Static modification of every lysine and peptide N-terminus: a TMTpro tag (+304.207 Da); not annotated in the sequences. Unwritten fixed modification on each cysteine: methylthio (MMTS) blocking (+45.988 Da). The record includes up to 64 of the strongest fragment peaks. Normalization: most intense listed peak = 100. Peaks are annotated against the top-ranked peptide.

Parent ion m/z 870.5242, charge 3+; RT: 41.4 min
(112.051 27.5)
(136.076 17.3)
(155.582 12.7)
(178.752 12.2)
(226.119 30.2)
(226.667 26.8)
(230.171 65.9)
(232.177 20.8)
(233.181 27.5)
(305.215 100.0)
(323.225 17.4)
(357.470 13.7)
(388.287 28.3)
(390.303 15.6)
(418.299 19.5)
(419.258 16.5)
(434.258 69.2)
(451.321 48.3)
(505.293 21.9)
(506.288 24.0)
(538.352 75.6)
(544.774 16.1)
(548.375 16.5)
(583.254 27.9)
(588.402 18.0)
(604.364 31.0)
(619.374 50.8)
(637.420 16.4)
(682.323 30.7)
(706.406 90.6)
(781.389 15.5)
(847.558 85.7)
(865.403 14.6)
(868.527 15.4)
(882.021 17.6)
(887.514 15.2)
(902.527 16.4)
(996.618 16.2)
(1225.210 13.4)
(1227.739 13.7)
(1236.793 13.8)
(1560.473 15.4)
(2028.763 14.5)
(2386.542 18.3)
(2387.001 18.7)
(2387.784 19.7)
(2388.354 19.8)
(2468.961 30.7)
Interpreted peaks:
451.321,y1
538.352,y2
637.420,y3
847.558,y5
419.258,b1
506.288,b2
619.374,b3
706.406,b4
902.527,b6
882.021,b11++
305.215,cleaved tag
Potential peptides:
#1 NSLSPVQATQKPLVSK (confidence 0.99)
Monoisotopic mass: 2608.5734 Da
Precursor mass error: -8.7 ppm
Cleavages seen: 9 of 15
Observed mass: 2608.551 Da
Order not fixed by the main ion series: P5-V6, Q7-K11, P12-L13

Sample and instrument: Organism(s): Homo sapiens. Sample conditions: strain: LNCaP; material: nuclear lysate. Enzyme used for proteolysis: trypsin. Acquisition: HCD on Orbitrap Exploris 480.